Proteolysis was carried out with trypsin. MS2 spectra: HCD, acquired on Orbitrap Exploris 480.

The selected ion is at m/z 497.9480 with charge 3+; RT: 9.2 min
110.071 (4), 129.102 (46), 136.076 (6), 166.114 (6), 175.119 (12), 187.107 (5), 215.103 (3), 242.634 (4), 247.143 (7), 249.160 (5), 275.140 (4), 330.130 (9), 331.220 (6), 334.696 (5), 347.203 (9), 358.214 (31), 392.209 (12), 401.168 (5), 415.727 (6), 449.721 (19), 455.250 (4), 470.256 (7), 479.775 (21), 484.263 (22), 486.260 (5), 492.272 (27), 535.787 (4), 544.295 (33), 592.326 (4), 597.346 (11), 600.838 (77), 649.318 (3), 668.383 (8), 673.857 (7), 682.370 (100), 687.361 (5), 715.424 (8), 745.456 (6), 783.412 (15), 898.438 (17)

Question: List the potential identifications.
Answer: KYIEKDAALERR, firm

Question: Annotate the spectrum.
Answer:
Imm-Y 136.076
y2^2 166.114
y1 175.119
b2-17 275.140
y2 331.220
y6^2 358.214
y7^2 415.727
y11^3 455.250
y8^2 479.775
precursor-17^3 492.272
y9-17^2 535.787
y9^2 544.295
y10-17^2 592.326
y10^2 600.838
y11-17^2 673.857
y11^2 682.370
y6 715.424